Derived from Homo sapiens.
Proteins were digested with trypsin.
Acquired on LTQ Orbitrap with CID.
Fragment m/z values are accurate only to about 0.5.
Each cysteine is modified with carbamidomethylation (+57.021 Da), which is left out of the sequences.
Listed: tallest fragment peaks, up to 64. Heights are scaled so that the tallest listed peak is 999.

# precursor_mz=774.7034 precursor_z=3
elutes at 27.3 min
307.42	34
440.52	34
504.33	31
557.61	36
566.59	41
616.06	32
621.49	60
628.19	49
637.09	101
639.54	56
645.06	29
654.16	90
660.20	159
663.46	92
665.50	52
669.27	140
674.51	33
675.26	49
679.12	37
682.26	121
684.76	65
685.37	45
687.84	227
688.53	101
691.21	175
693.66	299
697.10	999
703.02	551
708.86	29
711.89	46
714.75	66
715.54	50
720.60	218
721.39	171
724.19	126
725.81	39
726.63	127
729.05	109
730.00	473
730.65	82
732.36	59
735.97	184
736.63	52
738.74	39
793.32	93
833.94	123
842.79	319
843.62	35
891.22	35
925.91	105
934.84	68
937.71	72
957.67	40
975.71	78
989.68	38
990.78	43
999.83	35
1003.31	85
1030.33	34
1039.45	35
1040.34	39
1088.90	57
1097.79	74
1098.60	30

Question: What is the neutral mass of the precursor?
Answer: 2321.088 Da, where the mass equals 3 times (m/z − 1.00728).

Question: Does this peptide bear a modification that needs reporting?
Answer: None.

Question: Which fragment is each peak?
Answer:
639.54 → y6+
674.51 → y12++
1097.79 → y19++
637.09 → b10++
693.66 → b11++
729.05 → b12++
793.32 → b13++
842.79 → b14++
1003.31 → b17++
669.27 → b17+++
703.02 → b18+++
735.97 → b19+++
925.91 → b16-NH3++ or b16-H2O++

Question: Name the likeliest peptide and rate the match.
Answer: KPVDEYKDCHLAQVPSHTVV
Conf.: confident, 99%